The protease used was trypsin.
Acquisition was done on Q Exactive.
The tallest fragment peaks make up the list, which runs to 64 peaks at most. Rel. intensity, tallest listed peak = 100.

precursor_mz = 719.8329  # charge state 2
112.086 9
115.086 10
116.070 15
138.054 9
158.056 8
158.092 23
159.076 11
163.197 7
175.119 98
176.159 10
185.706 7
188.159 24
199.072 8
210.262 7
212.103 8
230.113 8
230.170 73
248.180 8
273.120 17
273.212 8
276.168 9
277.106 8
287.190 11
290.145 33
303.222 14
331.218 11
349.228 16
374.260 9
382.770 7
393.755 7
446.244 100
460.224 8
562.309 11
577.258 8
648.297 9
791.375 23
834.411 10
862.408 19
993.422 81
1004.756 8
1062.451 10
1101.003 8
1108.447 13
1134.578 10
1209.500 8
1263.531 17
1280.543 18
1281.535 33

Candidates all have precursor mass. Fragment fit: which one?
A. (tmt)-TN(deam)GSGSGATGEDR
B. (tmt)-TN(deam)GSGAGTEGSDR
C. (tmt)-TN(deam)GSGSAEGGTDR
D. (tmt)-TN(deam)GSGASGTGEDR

Option A: (tmt)-TN(deam)GSGSGATGEDR. How many b and y ions match? 10 for A, 6 for B, 6 for C and 8 for D.

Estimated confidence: 0.99
Annotation: {"175.12": "y_1 +R", "290.15": "y_2 +D", "577.26": "y_5 +TGE", "648.30": "y_6 +A", "993.42": "y_11", "1108.45": "y_12 +N(deam)", "331.22": "b_1 +(tmt)-T", "446.24": "b_2 +N(deam)", "791.38": "b_7", "862.41": "b_8 +A", "158.09": "y_1-NH3", "273.12": "y_2-NH3", "303.22": "a_1", "834.41": "a_8", "159.08": "int(TG)", "212.10": "int(GAT-H2O)", "230.11": "int(GAT)", "112.09": "Imm-R-NH3", "230.17": "cleaved tag"}